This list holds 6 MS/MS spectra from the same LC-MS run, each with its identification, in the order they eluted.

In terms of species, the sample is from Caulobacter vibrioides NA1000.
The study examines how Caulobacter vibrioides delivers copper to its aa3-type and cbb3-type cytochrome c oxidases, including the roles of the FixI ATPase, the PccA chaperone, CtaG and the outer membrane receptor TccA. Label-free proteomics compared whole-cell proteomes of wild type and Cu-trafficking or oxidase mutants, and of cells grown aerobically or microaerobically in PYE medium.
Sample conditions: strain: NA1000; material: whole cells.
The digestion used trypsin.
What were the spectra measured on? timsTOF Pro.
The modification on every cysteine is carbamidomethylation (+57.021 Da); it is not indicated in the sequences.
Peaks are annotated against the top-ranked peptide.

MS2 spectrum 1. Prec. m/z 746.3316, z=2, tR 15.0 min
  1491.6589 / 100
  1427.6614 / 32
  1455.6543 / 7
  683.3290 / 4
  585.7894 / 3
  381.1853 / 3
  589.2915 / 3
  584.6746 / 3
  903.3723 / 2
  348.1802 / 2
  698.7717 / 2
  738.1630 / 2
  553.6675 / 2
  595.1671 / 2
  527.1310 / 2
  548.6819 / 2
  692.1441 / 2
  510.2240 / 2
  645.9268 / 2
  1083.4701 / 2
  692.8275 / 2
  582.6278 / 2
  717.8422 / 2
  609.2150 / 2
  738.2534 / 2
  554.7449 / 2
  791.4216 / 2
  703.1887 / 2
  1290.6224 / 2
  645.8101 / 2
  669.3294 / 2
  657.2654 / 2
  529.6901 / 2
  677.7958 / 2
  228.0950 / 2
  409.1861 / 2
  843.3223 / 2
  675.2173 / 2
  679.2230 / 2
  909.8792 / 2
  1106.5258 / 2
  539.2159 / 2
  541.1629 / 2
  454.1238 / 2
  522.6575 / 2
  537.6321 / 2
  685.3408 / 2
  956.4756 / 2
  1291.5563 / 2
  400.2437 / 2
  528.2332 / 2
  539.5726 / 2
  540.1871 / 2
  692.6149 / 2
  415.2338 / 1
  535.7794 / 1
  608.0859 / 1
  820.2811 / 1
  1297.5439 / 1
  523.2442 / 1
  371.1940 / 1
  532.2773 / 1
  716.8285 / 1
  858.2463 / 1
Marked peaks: 532.2773 y6; 589.2915 y7; 1083.4701 y11; 677.7958 y14^2; 409.1861 b4; 510.2240 b5; 657.2654 b6; 903.3723 b8; 381.1853 a4; 1491.6589 prec
Best candidate: HGDVTM[Oxidation]VM[Oxidation]GPSGSGK
Confidence: fairly high
PTMs: oxidation on M6 and oxidation on M8
Explained intensity: 47%
Protein: ABC transporter ATP-binding protein (CCNA_02173, A0A0H3C9Q6)
Neutral mass: 1490.649 Da

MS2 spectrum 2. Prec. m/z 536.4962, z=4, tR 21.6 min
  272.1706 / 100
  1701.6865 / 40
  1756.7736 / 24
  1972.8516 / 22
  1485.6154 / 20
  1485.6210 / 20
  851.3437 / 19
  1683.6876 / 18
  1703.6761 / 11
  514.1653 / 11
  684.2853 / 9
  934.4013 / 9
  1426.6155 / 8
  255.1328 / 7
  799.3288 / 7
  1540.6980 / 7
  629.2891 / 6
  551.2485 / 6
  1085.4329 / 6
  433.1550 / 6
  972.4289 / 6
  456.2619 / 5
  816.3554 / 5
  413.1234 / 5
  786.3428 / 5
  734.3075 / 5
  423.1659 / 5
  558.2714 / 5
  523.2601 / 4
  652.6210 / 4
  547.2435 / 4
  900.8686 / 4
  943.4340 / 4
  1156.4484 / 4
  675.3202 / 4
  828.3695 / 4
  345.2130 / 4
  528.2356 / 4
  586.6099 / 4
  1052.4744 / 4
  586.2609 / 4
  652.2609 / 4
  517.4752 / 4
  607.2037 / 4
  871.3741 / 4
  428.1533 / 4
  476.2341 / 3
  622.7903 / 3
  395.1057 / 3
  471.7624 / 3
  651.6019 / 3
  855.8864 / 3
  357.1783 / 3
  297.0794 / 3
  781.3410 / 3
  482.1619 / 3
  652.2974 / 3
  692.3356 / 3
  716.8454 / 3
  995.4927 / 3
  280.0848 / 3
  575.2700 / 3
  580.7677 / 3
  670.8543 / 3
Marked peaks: 272.1706 y2; 684.2853 y5; 1540.6980 y12; 828.3695 y13^2; 629.2891 y15^3; 1972.8516 y16; 1756.7736 b15; 586.2609 b15^3; 934.4013 y15-18^2; 413.1234 internal HCD; 433.1550 internal SETD
Best candidate: AVSETDLADRYHTHCDPR
Confidence: fairly high
PTMs: only the fixed ones
Explained intensity: 37%
Protein: Phospho-2-dehydro-3-deoxyheptonate aldolase (CCNA_02385, A0A0H3CBY3)
Neutral mass: 2141.956 Da

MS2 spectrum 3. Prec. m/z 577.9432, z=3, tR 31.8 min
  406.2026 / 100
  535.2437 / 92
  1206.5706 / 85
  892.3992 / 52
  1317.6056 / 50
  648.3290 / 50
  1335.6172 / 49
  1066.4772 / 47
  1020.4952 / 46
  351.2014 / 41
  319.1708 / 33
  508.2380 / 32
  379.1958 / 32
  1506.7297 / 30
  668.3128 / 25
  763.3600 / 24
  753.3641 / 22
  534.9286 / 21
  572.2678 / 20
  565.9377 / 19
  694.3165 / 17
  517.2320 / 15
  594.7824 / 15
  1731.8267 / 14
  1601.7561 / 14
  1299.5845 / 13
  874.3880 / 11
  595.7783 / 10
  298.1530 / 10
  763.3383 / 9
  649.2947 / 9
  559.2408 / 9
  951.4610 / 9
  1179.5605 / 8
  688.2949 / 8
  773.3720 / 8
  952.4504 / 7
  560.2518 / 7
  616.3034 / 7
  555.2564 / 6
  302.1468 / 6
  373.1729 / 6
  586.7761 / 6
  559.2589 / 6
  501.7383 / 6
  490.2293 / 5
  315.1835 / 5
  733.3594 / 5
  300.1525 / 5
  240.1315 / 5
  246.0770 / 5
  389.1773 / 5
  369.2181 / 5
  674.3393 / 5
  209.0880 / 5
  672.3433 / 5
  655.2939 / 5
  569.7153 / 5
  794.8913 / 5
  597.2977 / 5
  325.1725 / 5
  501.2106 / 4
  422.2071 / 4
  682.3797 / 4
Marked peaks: 319.1708 y3; 406.2026 y4; 535.2437 y5; 648.3290 y6; 763.3600 y7; 892.3992 y8; 1020.4952 y9; 1206.5706 y10; 1335.6172 y11; 668.3128 y11^2; 753.3641 y13^2; 534.9286 y14^3; 302.1468 y3-17; 389.1773 y4-17; 517.2320 y5-18; 373.1729 y7-18^2; 874.3880 y8-18; 501.7383 y9-18^2; 594.7824 y10-18^2; 1317.6056 y11-18; 209.0880 b2-18; 379.1958 b4-18; 508.2380 b5-18; 694.3165 b6-18; 951.4610 b8-18; 952.4504 b8-17; 1066.4772 b9-18; 1179.5605 b10-18; 655.2939 b11-17^2; 572.2678 prec-17^3; 1731.8267 prec; 300.1525 internal GLE; 315.1835 internal WK
Best candidate: EPGLEWKEDLESGSR
Confidence: high
PTMs: none
Explained intensity: 77%
Protein: Dihydroorotase (CCNA_00392, A0A0H3C5S1)
Neutral mass: 1730.808 Da

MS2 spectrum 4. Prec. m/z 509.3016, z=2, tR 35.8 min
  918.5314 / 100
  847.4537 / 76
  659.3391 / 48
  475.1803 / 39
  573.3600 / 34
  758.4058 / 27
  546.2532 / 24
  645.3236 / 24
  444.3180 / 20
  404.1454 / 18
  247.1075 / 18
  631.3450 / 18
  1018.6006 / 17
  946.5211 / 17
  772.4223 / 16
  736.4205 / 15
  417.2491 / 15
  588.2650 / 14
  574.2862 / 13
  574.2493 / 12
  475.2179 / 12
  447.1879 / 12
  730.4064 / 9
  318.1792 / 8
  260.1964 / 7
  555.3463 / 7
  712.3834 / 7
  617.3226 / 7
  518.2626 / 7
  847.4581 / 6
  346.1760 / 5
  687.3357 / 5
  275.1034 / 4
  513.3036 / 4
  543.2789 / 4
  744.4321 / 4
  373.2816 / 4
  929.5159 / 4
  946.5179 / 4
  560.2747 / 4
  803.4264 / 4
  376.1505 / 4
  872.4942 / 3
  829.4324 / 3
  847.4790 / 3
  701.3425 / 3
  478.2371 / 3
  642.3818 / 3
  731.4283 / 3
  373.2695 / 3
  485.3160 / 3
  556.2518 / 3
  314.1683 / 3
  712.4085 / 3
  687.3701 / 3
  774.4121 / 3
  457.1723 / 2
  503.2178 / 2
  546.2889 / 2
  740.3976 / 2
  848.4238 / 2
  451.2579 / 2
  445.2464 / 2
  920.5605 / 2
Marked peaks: 260.1964 y2; 373.2816 y3; 847.4790 y8; 918.5314 y9; 645.3236 b7; 758.4058 b8; 642.3818 y6-17; 451.2579 y9-17^2; 740.3976 b8-18; 617.3226 a7; 730.4064 a8
Best candidate: VATSTQGLIK
Confidence: fairly high
PTMs: none
Explained intensity: 25%
Protein: Iron transporter (B7Z12_21795, A0A258CP80)
Neutral mass: 1016.589 Da

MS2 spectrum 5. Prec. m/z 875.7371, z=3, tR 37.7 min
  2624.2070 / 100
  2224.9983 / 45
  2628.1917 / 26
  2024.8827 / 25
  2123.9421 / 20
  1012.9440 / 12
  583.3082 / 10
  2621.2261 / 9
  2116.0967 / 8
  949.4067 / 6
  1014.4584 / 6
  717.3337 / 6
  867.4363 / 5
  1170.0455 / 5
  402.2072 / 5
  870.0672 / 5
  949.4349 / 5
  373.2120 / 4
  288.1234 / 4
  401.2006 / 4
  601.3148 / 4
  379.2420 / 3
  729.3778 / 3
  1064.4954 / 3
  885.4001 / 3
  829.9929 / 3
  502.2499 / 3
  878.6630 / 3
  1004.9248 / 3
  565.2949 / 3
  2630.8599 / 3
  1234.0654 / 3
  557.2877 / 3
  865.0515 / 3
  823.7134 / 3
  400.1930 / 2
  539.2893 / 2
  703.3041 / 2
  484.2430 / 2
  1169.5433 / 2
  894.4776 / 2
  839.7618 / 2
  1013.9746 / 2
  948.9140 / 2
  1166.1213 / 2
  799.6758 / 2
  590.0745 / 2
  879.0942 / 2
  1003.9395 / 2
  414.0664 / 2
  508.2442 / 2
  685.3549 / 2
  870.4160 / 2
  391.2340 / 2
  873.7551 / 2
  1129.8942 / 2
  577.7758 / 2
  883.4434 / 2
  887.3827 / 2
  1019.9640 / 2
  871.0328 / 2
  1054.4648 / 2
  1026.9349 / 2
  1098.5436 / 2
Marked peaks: 400.1930 y6^2; 870.4160 y7; 717.3337 y11^2; 948.9140 y15^2; 2024.8827 y16; 1012.9440 y16^2; 2123.9421 y17; 2224.9983 y18; 1169.5433 y19^2; 1234.0654 y20^2; 401.2006 b4; 502.2499 b5; 601.3148 b6; 729.3778 b7; 1003.9395 y16-18^2; 484.2430 b5-18; 583.3082 b6-18; 870.0672 prec-17^3; 1170.0455 y19^2 13C
Best candidate: SAELTVQQGYDWFETADHRTDR
Confidence: fairly high
PTMs: none
Explained intensity: 38%
Protein: DUF4136 domain-containing protein (CCNA_00124, A0A0H3C597)
Neutral mass: 2624.189 Da

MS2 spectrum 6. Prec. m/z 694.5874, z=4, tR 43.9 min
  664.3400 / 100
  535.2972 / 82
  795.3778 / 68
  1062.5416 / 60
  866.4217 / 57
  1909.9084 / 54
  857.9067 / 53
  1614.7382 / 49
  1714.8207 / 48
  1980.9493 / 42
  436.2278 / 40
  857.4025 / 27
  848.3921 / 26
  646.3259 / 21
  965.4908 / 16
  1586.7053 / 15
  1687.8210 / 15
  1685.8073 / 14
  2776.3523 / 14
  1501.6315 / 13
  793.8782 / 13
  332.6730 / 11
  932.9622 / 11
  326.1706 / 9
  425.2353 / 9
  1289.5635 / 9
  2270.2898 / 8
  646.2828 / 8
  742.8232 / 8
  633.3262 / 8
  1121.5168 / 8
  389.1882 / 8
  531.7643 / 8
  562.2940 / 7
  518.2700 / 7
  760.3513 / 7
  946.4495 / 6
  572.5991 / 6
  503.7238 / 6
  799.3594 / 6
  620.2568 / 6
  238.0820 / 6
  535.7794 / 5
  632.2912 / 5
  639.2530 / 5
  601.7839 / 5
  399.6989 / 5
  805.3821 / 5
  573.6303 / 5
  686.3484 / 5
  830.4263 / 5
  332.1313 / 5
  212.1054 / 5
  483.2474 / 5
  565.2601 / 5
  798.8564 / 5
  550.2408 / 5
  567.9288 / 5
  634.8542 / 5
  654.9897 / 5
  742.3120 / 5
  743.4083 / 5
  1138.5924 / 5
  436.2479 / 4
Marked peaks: 436.2278 y3; 535.2972 y4; 664.3400 y5; 332.6730 y5^2; 795.3778 y6; 866.4217 y7; 965.4908 y8; 483.2474 y8^2; 1062.5416 y9; 531.7643 y9^2; 1289.5635 b13; 1501.6315 b15; 1614.7382 b16; 857.4025 b17^2; 1909.9084 b19; 1980.9493 b20; 518.2700 y4-17; 646.3259 y5-18; 389.1882 y6-18^2; 848.3921 y7-18; 686.3484 y12-18^2; 742.3120 b15-18^2; 798.8564 b16-18^2; 946.4495 b19-18^2; 326.1706 internal PDL; 425.2353 internal PDLV; 799.3594 b16-18^2 13C; 857.9067 b17^2 13C
Best candidate: EAGAGHDGTWVAHPDLVPVAMEVFNR
Confidence: fairly high
PTMs: none
Explained intensity: 73%
Protein: Malate synthase (CCNA_01843, A0A0H3C7J5)
Neutral mass: 2774.320 Da